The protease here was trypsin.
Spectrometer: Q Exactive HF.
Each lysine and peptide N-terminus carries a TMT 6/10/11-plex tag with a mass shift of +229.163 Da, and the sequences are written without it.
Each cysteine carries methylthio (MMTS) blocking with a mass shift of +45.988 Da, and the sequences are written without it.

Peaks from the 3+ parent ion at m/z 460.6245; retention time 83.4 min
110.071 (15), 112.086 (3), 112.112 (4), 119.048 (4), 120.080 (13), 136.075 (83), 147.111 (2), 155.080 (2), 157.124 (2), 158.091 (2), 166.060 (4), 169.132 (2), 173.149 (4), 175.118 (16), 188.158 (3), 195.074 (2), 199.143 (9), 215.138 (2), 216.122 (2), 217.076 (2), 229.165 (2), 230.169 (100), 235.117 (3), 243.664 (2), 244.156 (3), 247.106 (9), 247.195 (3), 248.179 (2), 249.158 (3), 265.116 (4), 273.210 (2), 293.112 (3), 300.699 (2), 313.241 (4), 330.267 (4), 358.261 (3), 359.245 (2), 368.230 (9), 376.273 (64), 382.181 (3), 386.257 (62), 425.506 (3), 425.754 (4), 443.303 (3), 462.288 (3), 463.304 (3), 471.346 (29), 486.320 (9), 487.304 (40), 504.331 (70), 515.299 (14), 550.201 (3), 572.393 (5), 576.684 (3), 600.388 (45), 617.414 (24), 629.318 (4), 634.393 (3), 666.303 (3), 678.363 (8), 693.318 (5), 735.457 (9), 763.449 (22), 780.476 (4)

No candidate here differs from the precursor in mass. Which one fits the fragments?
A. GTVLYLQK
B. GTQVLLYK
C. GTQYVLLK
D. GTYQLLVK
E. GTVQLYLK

Answer: A, GTVLYLQK.

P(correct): 0.98
Peak identities: 136.075 imm. Y, 230.169 tag ion, 244.156 y2-NH3^2, 300.699 y3-NH3^2, 358.261 y1-H2O, 359.245 y1-NH3, 376.273 y1, 486.320 y2-H2O, 487.304 b3, 504.331 y2, 572.393 a4, 600.388 b4, 617.414 y3, 735.457 a5, 763.449 b5, 780.476 y4